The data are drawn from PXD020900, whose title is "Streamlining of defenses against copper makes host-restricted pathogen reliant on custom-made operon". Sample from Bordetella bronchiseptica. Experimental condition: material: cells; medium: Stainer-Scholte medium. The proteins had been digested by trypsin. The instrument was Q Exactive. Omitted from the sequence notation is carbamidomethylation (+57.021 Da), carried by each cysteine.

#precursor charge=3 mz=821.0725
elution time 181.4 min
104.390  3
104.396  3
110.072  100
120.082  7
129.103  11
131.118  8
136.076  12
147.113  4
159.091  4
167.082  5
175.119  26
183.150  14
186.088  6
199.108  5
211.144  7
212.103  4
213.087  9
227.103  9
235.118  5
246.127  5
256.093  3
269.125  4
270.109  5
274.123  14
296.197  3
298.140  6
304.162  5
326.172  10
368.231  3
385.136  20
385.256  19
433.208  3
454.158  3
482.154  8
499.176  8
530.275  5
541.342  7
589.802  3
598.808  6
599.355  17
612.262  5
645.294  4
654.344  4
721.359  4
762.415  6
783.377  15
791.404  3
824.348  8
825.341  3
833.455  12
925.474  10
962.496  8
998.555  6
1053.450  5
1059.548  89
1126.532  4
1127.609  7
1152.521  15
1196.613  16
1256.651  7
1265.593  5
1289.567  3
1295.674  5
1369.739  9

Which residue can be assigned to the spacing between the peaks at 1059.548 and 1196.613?
The residue matching the gap of 137.065 is histidine (H), residue mass 137.059.

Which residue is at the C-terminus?
Arginine, written R.

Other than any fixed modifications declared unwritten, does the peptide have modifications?
Yes, this peptide carries deamidation on N3.

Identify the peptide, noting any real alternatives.
IPN(deam)GDNPLDASAVHPEAYPVVER (good, 95%)

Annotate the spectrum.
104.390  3 n/a
104.396  3 n/a
110.072  100 imm(H)
120.082  7 n/a
129.103  11 n/a
131.118  8 n/a
136.076  12 imm(Y)
147.113  4 n/a
159.091  4 n/a
167.082  5 n/a
175.119  26 y1
183.150  14 a2
186.088  6 n/a
199.108  5 int(PE-CO)
211.144  7 b2
212.103  4 int(NP)
213.087  9 int(PN(deam))
227.103  9 int(PE)
235.118  5 int(HP)
246.127  5 n/a
256.093  3 n/a
269.125  4 n/a
270.109  5 int(PN(deam)G)
274.123  14 n/a
296.197  3 int(PVV)
298.140  6 int(PEA)
304.162  5 y2
326.172  10 b3
368.231  3 n/a
385.136  20 int(PN(deam)GD)
385.256  19 n/a
433.208  3 n/a
454.158  3 n/a
482.154  8 n/a
499.176  8 int(PN(deam)GDN)
530.275  5 y9^2
541.342  7 n/a
589.802  3 y10-H2O^2
598.808  6 y10^2
599.355  17 y5
612.262  5 b6
645.294  4 n/a
654.344  4 n/a
721.359  4 n/a
762.415  6 y6
783.377  15 y22^3
791.404  3 n/a
824.348  8 n/a
825.341  3 n/a
833.455  12 y7
925.474  10 y17^2
962.496  8 y8
998.555  6 n/a
1053.450  5 n/a
1059.548  89 y9
1126.532  4 n/a
1127.609  7 n/a
1152.521  15 n/a
1196.613  16 y10
1256.651  7 n/a
1265.593  5 b13
1289.567  3 n/a
1295.674  5 y11
1369.739  9 n/a